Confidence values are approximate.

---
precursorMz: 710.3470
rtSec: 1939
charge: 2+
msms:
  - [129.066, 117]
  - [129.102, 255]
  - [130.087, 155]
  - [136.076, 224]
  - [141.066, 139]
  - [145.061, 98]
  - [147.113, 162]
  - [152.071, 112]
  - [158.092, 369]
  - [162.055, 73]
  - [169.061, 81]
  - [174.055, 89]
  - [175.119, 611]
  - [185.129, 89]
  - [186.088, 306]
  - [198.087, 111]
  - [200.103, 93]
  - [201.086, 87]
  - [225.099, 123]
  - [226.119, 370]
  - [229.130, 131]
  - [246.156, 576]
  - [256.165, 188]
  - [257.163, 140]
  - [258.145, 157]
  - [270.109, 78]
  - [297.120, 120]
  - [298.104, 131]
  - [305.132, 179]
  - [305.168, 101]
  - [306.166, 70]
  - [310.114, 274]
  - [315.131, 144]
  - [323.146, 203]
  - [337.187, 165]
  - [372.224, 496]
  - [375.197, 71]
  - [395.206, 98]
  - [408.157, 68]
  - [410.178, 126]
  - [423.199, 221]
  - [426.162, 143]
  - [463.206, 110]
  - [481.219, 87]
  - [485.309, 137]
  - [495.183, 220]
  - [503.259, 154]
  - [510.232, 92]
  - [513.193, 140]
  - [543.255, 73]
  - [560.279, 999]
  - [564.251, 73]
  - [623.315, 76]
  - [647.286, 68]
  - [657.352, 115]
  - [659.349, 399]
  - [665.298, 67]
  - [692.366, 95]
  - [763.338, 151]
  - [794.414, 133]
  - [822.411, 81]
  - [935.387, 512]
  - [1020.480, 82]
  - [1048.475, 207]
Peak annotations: 147.113 y1 +K; 372.224 y3 +PQ; 485.309 y4 +I; 657.352 y6 +GD; 794.414 y7 +H; 298.104 b3 +[-17.0265]-QDA; 426.162 b4 +Q; 513.193 b5 +S; 763.338 b7 +LH; 935.387 b9 +GD; 1048.475 b10 +I; 129.102 y1-H2O; 130.087 y1-NH3; 258.145 y2-NH3; 495.183 b5-H2O; 270.109 a3; 1020.480 a10; 310.114 internal HGD; 315.131 internal DAQ; 395.206 internal SLHG; 423.199 internal LHGD
Match: [-17.0265]-QDAQSLHGDIPQK [almost certain, 99%]
Modified residues: cyclisation to pyroglutamate on the N-terminus; Theoretical neutral mass: 1418.6790 Da; Precursor error: +0.3 ppm; Matched intensity: 35%; Bonds covered: 8 of 12; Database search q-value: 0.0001; Taxon: Homo sapiens; Residues whose order the peaks leave open: Q1-A3, G8-D9, P11-Q12

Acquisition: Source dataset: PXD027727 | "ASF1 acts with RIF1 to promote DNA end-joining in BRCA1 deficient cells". organism=Homo sapiens. The sample: strain: HEK293T; material: cells; genotype: overexpression of SFB-tagged ASF1B; treatment: bait: SFB-ASF1B; extract: tandem affinity purification. Proteins were digested with trypsin. Run on Q Exactive HF, fragmented with HCD.